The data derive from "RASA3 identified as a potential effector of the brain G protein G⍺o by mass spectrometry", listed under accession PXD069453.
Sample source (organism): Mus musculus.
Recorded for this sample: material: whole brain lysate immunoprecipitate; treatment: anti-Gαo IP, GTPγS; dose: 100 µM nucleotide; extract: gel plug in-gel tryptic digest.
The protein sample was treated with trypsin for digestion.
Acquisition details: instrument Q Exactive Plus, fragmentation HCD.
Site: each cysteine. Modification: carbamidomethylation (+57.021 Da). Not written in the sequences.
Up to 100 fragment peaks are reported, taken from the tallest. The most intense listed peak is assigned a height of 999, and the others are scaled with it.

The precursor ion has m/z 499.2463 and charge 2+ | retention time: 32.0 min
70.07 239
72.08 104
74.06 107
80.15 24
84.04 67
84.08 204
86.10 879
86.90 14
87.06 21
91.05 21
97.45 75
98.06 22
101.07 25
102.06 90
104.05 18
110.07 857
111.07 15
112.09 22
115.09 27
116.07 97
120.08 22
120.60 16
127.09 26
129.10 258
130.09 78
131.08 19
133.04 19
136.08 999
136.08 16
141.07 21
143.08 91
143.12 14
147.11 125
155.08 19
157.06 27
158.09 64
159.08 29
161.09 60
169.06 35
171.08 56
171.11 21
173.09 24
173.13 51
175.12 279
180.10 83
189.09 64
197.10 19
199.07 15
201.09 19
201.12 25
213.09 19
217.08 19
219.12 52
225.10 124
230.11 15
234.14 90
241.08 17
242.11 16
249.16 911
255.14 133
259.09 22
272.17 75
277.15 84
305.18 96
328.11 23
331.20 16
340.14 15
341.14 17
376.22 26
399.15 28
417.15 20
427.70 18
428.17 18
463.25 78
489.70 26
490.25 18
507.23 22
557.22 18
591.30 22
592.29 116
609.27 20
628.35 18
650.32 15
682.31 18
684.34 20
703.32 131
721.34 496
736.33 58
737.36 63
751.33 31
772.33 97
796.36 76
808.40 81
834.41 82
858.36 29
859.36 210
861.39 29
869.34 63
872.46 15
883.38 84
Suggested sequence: YIEESAASK
Estimated confidence: very strong
Lower-ranked matches: none found
Modifications: none
Backbone bonds with an ion: 8 of 8
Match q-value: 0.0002
Measured neutral mass: 996.478 Da
Peak identities:
84.04	imm E-H2O
84.08	imm K-NH3
86.10	imm L/I
102.06	imm E
115.09	internal AA-CO
129.10	y1-H2O
130.09	y1-NH3
131.08	internal SA-CO
136.08	imm Y
141.07	internal SA-H2O
143.08	internal AA
147.11	y1
159.08	internal SA
180.10	y4-NH3 2+
189.09	internal ES-CO
199.07	internal ES-H2O
217.08	internal ES
230.11	internal SAA
234.14	y2
241.08	internal EE-H2O
249.16	a2
259.09	internal EE
277.15	b2
305.18	y3
376.22	y4
463.25	y5
592.29	y6
703.32	y7-H2O
721.34	y7
834.41	y8